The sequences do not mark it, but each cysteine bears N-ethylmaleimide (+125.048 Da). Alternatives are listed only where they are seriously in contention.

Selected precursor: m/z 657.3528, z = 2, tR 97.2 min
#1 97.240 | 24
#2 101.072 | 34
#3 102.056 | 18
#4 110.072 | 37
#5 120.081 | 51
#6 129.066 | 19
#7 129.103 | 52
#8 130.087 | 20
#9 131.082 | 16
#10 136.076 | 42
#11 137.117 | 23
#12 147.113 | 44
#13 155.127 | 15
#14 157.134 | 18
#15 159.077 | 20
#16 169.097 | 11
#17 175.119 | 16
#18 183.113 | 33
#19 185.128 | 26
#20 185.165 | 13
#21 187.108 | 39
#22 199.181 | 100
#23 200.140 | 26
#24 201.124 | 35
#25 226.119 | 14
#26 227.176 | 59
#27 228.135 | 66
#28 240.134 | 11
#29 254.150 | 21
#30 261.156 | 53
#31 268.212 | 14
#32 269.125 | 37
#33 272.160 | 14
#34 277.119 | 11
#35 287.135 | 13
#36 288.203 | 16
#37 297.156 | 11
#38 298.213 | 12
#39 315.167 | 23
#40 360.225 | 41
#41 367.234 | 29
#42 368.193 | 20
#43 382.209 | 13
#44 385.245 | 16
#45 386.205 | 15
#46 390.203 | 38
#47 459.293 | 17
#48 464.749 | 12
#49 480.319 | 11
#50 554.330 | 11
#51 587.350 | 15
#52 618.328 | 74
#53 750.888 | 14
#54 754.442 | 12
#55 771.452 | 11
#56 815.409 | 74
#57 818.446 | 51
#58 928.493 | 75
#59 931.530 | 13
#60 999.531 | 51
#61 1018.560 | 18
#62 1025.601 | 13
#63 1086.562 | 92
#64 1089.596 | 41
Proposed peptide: GAVSALCQVVNK
Confidence: almost certain, 99%
Other possibilities: none in contention
Molecular formula: C56H96N16O18S
Monoisotopic mass: 1312.6809 Da
Bonds covered: 10 of 11
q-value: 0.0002
Species: Drosophila melanogaster
Neutral mass: 1312.691 Da
Assigned peaks: 101.072 (a2); 129.066 (b2); 129.103 (y1-H2O); 130.087 (y1-NH3); 147.113 (y1); 200.140 (a3); 228.135 (b3); 254.150 (internal SAL-H2O); 261.156 (y2); 272.160 (internal SAL); 297.156 (b4-H2O); 315.167 (b4); 360.225 (y3); 368.193 (b5-H2O); 386.205 (b5); 459.293 (y4); 464.749 (y7(2+)); 587.350 (y5); 815.409 (y6); 928.493 (y7); 999.531 (y8); 1086.562 (y9)

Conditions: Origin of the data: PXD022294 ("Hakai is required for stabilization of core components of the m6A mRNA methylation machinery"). The sample derives from Drosophila melanogaster. Enzyme: trypsin. Recorded with HCD fragmentation (instrument: Q Exactive Plus).